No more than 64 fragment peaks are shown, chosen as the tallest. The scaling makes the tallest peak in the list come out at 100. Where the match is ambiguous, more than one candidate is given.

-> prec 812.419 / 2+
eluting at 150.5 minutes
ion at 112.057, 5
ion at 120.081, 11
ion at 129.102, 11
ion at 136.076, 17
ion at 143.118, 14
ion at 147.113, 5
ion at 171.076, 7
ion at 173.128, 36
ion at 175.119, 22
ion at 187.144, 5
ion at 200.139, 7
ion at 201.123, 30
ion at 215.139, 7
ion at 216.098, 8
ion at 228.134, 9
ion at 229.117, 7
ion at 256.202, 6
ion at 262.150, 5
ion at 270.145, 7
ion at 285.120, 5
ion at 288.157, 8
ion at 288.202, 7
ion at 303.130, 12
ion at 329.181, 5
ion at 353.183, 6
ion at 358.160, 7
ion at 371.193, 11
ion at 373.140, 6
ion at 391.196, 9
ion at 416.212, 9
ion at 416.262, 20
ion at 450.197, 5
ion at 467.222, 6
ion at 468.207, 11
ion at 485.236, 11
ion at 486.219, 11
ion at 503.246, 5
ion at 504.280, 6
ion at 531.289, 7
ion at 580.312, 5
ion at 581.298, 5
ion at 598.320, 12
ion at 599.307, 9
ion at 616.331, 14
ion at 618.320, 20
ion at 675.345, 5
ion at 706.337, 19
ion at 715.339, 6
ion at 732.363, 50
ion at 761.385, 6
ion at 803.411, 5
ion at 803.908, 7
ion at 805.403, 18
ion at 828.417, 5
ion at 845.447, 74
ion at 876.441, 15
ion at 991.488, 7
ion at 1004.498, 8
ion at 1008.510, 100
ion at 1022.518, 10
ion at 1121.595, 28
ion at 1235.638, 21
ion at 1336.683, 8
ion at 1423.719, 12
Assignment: SLSTNLYLNSDGAIR
Estimated confidence: almost certain, 99%
Formula: C69H114N20O25
Bond coverage: 12 of 14
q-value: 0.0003
Neutral mass: 1622.823 Da
Order not fixed by the main ion series: S1-L2, G12-A13
Peak assignments: [(175.119, "y1"), (288.202, "y2"), (416.262, "y4"), (531.289, "y5"), (618.320, "y6"), (732.363, "y7"), (845.447, "y8"), (1008.510, "y9"), (1121.595, "y10"), (1235.638, "y11"), (1336.683, "y12"), (1423.719, "y13"), (201.123, "b2"), (288.157, "b3"), (503.246, "b5"), (616.331, "b6"), (715.339, "y7-NH3"), (828.417, "y8-NH3"), (991.488, "y9-NH3"), (270.145, "b3-H2O"), (371.193, "b4-H2O"), (485.236, "b5-H2O"), (486.219, "b5-NH3"), (598.320, "b6-H2O"), (599.307, "b6-NH3"), (761.385, "b7-H2O"), (173.128, "a2"), (803.411, "prec-H2O^2"), (803.908, "prec-NH3^2"), (200.139, "int. NL-CO"), (216.098, "int. TN"), (228.134, "int. NL"), (285.120, "int. STN-H2O"), (303.130, "int. STN"), (329.181, "int. TNL"), (391.196, "int. NLY"), (416.212, "int. LSTN"), (504.280, "int. NLYL"), (136.076, "Imm-Y")]

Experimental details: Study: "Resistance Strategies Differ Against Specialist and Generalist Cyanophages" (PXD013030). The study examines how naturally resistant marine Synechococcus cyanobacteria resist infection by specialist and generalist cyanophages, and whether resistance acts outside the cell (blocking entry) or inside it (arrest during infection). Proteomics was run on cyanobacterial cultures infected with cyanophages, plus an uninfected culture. Sample conditions: organism: Synechococcus; treatment: cyanophage infection. The protease here was trypsin. Instrument: Q Exactive, HCD.